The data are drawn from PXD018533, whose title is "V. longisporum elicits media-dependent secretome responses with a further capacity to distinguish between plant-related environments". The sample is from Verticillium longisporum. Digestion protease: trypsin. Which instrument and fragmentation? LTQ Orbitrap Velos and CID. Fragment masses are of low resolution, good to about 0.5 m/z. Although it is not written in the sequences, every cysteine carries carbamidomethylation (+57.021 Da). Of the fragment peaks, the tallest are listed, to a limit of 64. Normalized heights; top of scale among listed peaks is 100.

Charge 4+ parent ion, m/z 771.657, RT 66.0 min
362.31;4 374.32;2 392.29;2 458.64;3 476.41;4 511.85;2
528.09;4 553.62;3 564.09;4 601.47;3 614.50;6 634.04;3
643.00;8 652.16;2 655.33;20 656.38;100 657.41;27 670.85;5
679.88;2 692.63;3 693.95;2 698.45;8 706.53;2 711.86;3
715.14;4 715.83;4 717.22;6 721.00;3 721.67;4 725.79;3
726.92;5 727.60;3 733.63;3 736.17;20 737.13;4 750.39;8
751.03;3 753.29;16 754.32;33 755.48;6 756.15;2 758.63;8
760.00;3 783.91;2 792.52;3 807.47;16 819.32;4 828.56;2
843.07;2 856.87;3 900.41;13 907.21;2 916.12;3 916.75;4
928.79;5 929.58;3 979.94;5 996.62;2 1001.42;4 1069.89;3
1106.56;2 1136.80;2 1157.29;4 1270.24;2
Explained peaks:
643.00	y13²⁺
736.17	y14²⁺
792.52	y15²⁺
907.21	y18²⁺
1106.56	y22²⁺
807.47	b16²⁺
900.41	b17²⁺
Top candidate: ALPSVEQFNALTSAALWGTPLPLNADGTTK
ID confidence: fairly high
Mods: none | Explained intensity: 14% | Cleavages seen: 5 of 29 | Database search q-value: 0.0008 | Precursor neutral mass: 3082.599 Da | Order not fixed by the main ion series: A1-F8, N9-T12, S13-A15, G18-K30